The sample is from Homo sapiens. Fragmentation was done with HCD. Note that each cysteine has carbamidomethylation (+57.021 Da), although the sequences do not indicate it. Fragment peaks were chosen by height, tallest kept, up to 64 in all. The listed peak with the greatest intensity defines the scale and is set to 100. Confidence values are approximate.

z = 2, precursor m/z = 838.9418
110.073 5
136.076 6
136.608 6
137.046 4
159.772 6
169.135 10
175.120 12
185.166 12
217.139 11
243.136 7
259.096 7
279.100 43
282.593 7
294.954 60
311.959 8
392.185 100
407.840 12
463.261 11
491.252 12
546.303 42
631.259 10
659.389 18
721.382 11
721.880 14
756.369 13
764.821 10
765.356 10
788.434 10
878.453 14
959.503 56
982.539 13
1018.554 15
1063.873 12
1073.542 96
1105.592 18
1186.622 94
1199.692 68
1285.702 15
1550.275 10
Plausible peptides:
* YDLVLNGNEIGGGSIR | 99%
Molecular formula: C72H117N21O25
From protein: Aspartate--tRNA ligase, mitochondrial (DARS2, Q6PI48)
Residues: 527-542
Measured neutral mass: 1675.869 Da
Fragment matches:
110.073 5 none
136.076 6 imm. Y
136.608 6 none
137.046 4 none
159.772 6 none
169.135 10 none
175.120 12 y1
185.166 12 none
217.139 11 none
243.136 7 int(EI)
259.096 7 none
279.100 43 b2
282.593 7 none
294.954 60 none
311.959 8 none
392.185 100 b3
407.840 12 none
463.261 11 a4
491.252 12 b4
546.303 42 y6
631.259 10 none
659.389 18 y7
721.382 11 none
721.880 14 none
756.369 13 none
764.821 10 none
765.356 10 none
788.434 10 y8
878.453 14 none
959.503 56 y10
982.539 13 none
1018.554 15 none
1063.873 12 none
1073.542 96 y11
1105.592 18 none
1186.622 94 y12
1199.692 68 none
1285.702 15 y13
1550.275 10 none